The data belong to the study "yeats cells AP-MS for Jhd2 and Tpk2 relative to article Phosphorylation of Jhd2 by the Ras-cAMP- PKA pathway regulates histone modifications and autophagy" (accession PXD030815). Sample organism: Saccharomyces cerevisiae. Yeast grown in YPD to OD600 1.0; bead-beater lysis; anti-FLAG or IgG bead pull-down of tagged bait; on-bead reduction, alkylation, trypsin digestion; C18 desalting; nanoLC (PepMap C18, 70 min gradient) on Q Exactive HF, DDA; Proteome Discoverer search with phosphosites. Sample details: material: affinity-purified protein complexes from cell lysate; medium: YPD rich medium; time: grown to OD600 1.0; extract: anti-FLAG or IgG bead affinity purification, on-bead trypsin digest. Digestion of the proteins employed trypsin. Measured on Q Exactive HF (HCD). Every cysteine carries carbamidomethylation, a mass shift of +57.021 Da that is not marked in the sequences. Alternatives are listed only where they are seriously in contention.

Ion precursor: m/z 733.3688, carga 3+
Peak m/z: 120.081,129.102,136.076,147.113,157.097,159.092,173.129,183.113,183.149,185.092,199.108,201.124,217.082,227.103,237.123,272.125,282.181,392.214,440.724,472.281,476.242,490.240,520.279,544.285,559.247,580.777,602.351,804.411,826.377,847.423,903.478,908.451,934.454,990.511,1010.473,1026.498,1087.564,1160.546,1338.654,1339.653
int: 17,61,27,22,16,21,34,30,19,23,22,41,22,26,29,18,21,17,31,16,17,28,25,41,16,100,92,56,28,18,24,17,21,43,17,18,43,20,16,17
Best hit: TYKPIYEDTPSVSDPLTGSK - strong
Mods: none
Chemical formula: C98H152N22O35
Error: +2.5 ppm
Share of listed intensity explained: 40%
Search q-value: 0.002
Precursor neutral mass: 2197.085 Da
Peptide ends: one end was not made by the enzyme
Order not shown by the fragments: T1-T9, S13-D14, P15-L16, T17-S19
What each peak is: 129.10 = y1-18, 136.08 = Y immonium, 147.11 = y1, 237.12 = a2, 392.21 = y4, 544.29 = y11^2, 602.35 = y6, 804.41 = y8, 903.48 = y9, 990.51 = y10, 1026.50 = b19^2, 1087.56 = y11